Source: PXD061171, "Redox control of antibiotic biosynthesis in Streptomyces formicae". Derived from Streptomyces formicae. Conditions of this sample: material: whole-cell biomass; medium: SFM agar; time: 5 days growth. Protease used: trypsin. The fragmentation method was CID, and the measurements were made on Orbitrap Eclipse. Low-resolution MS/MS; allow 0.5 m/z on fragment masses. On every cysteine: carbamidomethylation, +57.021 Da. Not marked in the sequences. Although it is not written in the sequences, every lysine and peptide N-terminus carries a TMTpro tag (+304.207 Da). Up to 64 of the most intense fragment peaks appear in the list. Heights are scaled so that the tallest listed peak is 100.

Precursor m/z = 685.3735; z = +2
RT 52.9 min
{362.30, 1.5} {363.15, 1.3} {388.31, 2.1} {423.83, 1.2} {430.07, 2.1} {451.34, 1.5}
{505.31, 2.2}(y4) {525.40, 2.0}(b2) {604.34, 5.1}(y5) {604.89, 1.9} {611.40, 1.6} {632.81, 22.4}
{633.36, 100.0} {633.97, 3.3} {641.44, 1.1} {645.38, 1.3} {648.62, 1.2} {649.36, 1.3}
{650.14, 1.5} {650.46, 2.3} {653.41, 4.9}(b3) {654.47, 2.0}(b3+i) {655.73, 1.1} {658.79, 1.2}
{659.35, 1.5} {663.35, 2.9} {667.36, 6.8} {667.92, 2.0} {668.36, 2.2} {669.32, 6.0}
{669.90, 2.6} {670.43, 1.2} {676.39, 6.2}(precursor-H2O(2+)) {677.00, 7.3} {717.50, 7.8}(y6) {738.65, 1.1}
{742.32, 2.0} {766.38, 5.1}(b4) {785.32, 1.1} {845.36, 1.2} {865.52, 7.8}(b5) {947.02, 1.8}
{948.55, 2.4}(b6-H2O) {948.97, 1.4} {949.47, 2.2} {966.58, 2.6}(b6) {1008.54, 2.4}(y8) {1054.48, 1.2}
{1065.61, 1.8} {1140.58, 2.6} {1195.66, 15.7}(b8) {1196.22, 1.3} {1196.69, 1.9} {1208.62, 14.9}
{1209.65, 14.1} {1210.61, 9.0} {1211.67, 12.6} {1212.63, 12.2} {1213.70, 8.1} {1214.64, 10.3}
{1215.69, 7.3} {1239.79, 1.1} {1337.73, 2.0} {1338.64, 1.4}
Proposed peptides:
#1 GYQIVTNDR [99%]
Modifications: only the fixed ones
Share of listed intensity explained: 18%
Backbone bonds with an ion: 7 of 8
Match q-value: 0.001
Species: Streptomyces formicae
Termini: one end was not made by the enzyme